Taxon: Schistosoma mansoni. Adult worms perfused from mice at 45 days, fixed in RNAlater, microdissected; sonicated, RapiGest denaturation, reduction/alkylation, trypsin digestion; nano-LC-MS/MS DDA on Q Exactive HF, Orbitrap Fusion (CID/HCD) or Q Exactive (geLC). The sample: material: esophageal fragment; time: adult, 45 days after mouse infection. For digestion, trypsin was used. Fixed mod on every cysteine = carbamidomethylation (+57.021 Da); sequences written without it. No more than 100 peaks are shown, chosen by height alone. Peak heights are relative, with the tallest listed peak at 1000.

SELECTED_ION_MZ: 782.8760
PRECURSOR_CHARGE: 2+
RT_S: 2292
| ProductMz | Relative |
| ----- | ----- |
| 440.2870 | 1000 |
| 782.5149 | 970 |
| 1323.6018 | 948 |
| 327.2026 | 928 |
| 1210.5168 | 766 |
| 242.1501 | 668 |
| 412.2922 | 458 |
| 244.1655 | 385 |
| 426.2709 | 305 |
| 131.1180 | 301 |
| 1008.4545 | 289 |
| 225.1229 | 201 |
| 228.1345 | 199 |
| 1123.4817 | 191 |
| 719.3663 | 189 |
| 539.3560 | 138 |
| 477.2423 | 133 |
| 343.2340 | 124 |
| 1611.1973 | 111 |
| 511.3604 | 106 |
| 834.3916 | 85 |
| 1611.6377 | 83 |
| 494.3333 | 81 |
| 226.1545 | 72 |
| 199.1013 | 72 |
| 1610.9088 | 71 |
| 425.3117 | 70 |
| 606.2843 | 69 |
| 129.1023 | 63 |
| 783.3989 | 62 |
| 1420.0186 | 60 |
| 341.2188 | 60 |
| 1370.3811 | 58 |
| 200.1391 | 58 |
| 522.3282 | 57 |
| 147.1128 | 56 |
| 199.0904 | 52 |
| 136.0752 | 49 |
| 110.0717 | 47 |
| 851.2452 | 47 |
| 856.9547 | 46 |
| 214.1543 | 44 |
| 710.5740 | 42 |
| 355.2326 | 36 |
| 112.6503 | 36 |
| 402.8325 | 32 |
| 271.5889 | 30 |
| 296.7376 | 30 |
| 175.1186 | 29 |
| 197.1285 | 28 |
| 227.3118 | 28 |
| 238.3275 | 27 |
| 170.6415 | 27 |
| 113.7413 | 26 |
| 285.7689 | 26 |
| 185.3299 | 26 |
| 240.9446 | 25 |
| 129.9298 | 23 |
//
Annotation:
- y(1), 175.1186
- y(4), 477.2423
- y(5), 606.2843
- y(6), 719.3663
- y(7), 834.3916
- y(9), 1008.4545
- y(10), 1123.4817
- y(11), 1210.5168
- y(12), 1323.6018
- b(2), 242.1501
- b(3), 355.2326
- b(2)-NH3, 225.1229
- a(2), 214.1543
Matches:
1. LQISDSSDIENSTR, 99%
Mods: none; Molecular formula: C62H105N19O28; Monoisotopic mass: 1563.7376 Da; Backbone bonds with an ion: 9 of 13; Source protein: Putative peptide chain release factor (G4VBH6); Protein positions: 259-272; Organism: Schistosoma mansoni; Observed mass: 1563.737 Da; Order not shown by the fragments: L1-Q2, N11-T13